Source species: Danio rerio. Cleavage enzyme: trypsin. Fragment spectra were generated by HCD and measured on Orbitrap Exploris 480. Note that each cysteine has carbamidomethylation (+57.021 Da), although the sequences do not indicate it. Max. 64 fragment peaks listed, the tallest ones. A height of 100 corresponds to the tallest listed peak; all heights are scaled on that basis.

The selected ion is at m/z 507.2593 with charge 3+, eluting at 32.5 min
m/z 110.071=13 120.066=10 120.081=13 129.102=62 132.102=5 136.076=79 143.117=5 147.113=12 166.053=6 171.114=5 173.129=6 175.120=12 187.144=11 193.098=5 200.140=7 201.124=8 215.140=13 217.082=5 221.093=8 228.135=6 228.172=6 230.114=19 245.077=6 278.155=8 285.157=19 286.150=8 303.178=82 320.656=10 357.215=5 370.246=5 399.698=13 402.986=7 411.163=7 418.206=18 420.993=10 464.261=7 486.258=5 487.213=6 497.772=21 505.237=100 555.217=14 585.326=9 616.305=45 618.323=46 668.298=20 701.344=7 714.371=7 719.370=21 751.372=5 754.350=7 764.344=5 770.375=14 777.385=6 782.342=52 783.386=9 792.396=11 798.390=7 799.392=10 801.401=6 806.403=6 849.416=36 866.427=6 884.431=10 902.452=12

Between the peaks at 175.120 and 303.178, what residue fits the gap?
Observed 128.058, residue mass 128.059, matched to glutamine (Q).

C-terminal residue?
R = arginine.

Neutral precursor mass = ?
By the relation M = (m/z − 1.00728) × 3, M is 1518.756 Da.

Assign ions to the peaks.
mz,ion
175.12,y1 +R
303.18,y2 +Q
418.21,y3 +D
505.24,y4 +S
618.32,y5 +L
719.37,y6 +T
806.40,y7 +S
228.17,b2 +VK
357.22,b3 +E
585.33,b5 +ID
714.37,b6 +E
801.40,b7 +S
902.45,b8 +T
286.15,y2-17
783.39,b7-18
486.26,int KEID

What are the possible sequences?
- VKEIDESTLSDQR - confident

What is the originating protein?
Uncharacterized protein isoform X1 (zgc:101699, A0AC58JIQ7), residues 158 to 170.

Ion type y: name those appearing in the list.
y1, y2, y3, y4, y5, y6 and y7.